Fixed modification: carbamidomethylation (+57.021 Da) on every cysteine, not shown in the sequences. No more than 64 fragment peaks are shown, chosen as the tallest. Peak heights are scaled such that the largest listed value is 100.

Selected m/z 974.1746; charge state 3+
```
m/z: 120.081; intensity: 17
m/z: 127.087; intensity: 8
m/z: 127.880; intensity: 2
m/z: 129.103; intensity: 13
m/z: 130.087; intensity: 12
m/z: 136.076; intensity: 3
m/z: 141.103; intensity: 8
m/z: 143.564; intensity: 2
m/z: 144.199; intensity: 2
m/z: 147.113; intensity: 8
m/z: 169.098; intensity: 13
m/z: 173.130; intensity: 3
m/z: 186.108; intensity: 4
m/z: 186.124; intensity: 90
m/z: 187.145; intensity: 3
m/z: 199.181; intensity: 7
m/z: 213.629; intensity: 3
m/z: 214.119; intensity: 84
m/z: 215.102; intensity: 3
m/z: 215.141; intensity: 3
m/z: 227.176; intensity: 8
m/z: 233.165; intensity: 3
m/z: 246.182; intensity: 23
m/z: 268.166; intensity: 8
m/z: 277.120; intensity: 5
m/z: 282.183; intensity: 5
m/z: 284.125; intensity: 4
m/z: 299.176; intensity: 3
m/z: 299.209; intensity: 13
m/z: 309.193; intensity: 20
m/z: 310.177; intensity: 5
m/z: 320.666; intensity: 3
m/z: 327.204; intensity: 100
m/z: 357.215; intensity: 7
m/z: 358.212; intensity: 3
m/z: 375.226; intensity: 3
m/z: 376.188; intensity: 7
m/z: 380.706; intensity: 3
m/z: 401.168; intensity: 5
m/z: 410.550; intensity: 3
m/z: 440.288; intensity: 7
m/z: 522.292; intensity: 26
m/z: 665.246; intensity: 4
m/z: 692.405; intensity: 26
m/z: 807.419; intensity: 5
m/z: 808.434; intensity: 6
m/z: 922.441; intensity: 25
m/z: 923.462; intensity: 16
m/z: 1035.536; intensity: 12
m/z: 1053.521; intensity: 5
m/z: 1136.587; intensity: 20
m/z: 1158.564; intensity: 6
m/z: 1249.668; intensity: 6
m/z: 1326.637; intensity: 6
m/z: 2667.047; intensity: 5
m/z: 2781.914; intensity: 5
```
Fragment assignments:
mz,ion
120.081,immonium F
129.103,y1-H2O
130.087,y1-NH3
147.113,y1
246.182,y2
357.215,y3-H2O
375.226,y3
376.188,internal IFD
401.168,internal IDDG
522.292,y4
692.405,y6
807.419,y7
922.441,y8
1035.536,y9
1136.587,y10
1249.668,y11
Matches:
1. HVLIFDLGGGTFDVSILTIDDGIFEVK | fairly high, 90%
Modifications: none; Calculated mass: 2919.5270 Da; Mass error: -8.6 ppm; Share of listed intensity explained: 31%; Bonds covered: 10 of 26; Order taken from the database: H1-I16, G22-I23

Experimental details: The sample is from Homo sapiens. The peptides result from digestion with trypsin. Peptides were fragmented with HCD.